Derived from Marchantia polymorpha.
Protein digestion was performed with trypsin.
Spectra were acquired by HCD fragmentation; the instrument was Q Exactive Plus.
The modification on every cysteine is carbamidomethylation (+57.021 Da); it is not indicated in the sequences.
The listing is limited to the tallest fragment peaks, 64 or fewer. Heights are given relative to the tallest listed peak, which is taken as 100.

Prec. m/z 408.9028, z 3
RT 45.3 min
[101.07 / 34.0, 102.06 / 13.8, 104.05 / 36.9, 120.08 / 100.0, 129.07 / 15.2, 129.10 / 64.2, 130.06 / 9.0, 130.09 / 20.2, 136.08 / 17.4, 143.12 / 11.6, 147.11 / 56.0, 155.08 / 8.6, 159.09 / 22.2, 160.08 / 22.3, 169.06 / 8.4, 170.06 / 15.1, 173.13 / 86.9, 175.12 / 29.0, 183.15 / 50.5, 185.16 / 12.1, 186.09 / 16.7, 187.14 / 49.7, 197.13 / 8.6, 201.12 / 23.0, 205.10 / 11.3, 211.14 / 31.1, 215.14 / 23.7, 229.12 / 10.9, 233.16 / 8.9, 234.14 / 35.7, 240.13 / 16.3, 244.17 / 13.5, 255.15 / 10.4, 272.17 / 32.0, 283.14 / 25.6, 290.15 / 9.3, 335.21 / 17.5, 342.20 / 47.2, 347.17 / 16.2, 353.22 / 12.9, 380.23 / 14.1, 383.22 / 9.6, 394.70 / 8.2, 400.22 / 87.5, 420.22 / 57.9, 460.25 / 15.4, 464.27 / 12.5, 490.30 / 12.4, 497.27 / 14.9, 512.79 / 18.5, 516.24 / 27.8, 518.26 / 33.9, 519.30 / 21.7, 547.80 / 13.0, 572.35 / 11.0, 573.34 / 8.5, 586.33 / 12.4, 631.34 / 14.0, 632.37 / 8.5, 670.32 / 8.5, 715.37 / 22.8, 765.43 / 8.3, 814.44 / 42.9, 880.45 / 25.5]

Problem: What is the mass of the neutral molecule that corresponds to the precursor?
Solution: With 1.00728 as the proton mass, (m/z − 1.00728) × 3 = 1223.687 Da.

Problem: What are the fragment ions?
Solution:
- y1, 175.12
- y2, 272.17
- y5, 586.33
- y6, 715.37
- y7, 814.44
- y8++, 464.27
- y9++, 512.79
- y9+++, 342.20
- b2, 201.12
- y2-NH3, 255.15
- a2, 173.13
- imm. E, 102.06

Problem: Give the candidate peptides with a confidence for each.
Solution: SIPIVEADKPR
P(correct): 99%